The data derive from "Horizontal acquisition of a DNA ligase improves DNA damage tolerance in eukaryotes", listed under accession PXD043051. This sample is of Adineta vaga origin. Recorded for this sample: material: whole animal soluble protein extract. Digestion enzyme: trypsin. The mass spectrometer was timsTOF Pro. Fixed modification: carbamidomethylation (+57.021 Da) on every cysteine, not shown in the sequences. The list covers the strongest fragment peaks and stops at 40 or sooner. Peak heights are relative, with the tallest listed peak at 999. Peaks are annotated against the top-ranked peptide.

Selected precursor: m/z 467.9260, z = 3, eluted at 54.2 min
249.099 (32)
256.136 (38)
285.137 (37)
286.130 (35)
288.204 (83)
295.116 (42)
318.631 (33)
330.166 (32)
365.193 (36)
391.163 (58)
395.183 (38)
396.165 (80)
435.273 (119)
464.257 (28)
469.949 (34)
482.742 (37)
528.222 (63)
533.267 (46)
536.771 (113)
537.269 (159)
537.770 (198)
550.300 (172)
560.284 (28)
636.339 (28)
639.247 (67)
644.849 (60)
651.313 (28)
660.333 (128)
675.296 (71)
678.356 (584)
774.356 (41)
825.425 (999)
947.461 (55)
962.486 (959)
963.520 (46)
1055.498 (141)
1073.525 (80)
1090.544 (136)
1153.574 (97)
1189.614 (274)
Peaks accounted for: 288.204: y2 +IR, 435.273: y3 +F, 550.300: y4 +D, 678.356: y5 +Q, 825.425: y6 +F, 962.486: y7 +H, 1090.544: y8 +Q, 1189.614: y9 +V, 644.849: y10^2 +V, 1073.525: y8-NH3, 536.771: y8-H2O^2, 537.269: y8-NH3^2, 285.137: internal HF, 365.193: internal VQH, 391.163: internal FQD, 528.222: internal HFQD, 537.770: y8-NH3^2 isotope
Peptide call: LVVQHFQDFIR (confident)
Molecular formula: C66H100N18O16; Calculated mass: 1400.7565 Da; Precursor error: -0.2 ppm; Share of listed intensity explained: 77%; Bond coverage: 9 of 10; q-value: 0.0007; Neutral mass: 1400.756 Da; Residues the ladder does not order: I10-R11